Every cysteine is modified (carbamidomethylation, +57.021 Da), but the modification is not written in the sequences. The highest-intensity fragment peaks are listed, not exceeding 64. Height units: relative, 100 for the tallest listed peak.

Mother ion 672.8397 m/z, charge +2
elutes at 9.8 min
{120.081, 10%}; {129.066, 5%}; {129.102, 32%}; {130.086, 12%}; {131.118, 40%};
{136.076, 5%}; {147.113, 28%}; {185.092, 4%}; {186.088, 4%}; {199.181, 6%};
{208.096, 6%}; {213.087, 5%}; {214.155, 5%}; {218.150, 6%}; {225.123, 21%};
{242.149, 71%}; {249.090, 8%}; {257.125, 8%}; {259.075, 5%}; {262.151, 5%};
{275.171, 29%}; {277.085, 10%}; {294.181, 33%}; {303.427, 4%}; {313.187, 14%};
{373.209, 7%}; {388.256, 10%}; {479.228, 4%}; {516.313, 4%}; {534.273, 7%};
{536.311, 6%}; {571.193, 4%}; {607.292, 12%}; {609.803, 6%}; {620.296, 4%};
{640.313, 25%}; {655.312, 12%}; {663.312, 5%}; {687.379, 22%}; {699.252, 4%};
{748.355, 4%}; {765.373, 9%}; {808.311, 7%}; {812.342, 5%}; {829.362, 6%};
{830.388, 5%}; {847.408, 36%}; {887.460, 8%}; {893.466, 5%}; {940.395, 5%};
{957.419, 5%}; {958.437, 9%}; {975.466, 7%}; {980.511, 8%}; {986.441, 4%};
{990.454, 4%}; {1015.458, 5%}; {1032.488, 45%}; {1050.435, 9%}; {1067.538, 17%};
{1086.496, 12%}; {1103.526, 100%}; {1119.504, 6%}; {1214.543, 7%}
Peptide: LQAGQCGNQIGAK
Probability: 0.50
Other candidates: IQAGQCGNQIGAK (0.50)
Interpreted peaks, assuming the first: 129.066 is int. AG; 129.102 is y1-H2O; 130.086 is y1-NH3; 147.113 is y1; 186.088 is int. GQ; 214.155 is a2; 218.150 is y2; 225.123 is b2-NH3; 242.149 is b2; 257.125 is int. QAG; 275.171 is y3; 313.187 is b3; 388.256 is y4; 516.313 is y5; 687.379 is y7; 812.342 is b8-NH3; 829.362 is b8; 830.388 is y8-NH3; 847.408 is y8; 940.395 is b9-NH3; 957.419 is b9; 958.437 is y9-NH3; 975.466 is y9; 1015.458 is y10-NH3; 1032.488 is y10; 1086.496 is y11-NH3; 1103.526 is y11

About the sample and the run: Digest: trypsin. Fragmented by HCD.